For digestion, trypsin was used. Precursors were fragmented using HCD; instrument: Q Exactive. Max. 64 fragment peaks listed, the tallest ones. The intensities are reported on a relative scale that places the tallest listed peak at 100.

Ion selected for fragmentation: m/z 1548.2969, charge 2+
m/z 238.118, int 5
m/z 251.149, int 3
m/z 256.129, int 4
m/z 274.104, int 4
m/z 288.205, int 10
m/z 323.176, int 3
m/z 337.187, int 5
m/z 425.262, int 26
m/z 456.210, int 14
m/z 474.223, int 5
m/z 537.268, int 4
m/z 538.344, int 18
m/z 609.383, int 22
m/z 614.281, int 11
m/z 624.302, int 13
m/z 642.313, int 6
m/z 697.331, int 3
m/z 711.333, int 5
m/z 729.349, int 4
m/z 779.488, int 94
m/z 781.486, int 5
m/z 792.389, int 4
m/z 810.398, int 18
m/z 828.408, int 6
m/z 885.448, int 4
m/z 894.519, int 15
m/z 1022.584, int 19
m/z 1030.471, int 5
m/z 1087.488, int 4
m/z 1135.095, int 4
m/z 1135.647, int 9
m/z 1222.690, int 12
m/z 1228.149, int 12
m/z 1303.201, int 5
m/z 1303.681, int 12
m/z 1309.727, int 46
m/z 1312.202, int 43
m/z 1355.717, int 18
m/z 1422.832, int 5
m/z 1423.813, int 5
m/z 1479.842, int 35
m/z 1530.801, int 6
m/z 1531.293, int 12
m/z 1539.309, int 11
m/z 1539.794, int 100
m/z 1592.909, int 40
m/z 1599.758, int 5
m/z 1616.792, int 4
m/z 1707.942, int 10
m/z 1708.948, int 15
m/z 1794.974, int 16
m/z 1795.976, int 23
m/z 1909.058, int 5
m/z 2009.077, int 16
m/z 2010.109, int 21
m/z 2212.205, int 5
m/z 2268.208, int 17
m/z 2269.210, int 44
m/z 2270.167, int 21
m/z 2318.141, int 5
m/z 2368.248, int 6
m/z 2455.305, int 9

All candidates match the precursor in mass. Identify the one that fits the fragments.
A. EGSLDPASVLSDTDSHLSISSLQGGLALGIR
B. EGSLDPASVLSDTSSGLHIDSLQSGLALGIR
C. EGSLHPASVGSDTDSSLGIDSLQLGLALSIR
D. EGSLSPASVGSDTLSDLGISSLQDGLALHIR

(D)

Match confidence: 99%
Peak labels: {"int(SPA-18)": 238.118, "int(LH)": 251.149, "int(SPA)": 256.129, "b3": 274.104, "y2": 288.205, "y3": 425.262, "b5-18": 456.210, "b5": 474.223, "y4": 538.344, "y5": 609.383, "b7-18": 624.302, "b7": 642.313, "b8-18": 711.333, "b8": 729.349, "y7": 779.488, "b9-18": 810.398, "b9": 828.408, "b10": 885.448, "y8": 894.519, "y9": 1022.584, "b12": 1087.488, "y10": 1135.647, "y11": 1222.690, "y26-17^2+": 1303.201, "y12": 1309.727, "y13": 1422.832, "y14": 1479.842, "precursor-18^2+": 1539.309, "precursor-17^2+": 1539.794, "y15": 1592.909, "b17": 1616.792, "y16": 1707.942, "y16 isotope": 1708.948, "y17": 1794.974, "y17 isotope": 1795.976, "y19": 2009.077, "y22": 2268.208, "y22 isotope": 2269.210}